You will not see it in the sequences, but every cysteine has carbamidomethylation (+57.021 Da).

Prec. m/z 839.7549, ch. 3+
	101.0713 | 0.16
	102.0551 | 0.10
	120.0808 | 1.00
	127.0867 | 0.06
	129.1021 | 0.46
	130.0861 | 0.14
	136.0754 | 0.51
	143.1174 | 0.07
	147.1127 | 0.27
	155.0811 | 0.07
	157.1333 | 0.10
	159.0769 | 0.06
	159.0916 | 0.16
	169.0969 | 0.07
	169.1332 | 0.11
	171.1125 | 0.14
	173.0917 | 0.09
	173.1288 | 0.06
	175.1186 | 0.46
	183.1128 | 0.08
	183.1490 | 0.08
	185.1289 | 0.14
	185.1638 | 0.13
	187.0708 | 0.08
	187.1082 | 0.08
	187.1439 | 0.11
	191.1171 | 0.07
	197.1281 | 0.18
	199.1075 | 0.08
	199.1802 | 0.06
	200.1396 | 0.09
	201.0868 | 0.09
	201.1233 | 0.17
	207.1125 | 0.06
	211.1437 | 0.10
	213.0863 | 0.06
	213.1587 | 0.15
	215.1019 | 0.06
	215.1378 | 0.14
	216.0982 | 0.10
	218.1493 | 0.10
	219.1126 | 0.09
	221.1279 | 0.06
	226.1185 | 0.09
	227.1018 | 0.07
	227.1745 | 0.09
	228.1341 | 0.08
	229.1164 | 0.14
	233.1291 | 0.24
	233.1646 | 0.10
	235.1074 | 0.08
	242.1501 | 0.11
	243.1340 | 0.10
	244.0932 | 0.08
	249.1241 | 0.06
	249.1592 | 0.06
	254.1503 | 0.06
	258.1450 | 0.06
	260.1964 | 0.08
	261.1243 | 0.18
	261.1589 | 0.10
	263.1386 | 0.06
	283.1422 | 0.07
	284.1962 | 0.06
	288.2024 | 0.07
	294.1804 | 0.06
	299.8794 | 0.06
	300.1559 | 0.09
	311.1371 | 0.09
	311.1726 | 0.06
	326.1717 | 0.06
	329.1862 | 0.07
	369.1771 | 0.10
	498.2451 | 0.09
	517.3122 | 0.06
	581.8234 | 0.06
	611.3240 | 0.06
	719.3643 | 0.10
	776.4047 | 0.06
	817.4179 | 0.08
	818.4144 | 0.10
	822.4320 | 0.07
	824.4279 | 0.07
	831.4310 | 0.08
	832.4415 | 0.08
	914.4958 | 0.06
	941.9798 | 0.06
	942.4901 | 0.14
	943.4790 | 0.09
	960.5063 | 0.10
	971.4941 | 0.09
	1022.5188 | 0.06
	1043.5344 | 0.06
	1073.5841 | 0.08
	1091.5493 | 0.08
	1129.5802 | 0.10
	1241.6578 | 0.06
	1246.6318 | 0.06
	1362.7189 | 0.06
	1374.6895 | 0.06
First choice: QSLGAWTAAEQGAGFAFNVIGEHR, 0.75
Neutral mass: 2516.243 Da
Matched peaks: 101.07 a1+ | 102.06 imm(E) | 120.08 imm(F) | 159.09 imm(W) | 175.12 y1+ | 216.10 b2+ | 242.15 internal LGA | 258.15 internal SLG | 300.16 internal IGE | 311.17 b3-H2O+ | 329.19 b3+ | 369.18 b4-NH3+ | 498.25 y4+ | 611.32 y5+ | 824.43 y7+ | 971.49 y8+ | 1246.63 y11+ | 1374.69 y13+

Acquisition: Digested with trypsin. Spectrometer: Q Exactive HF.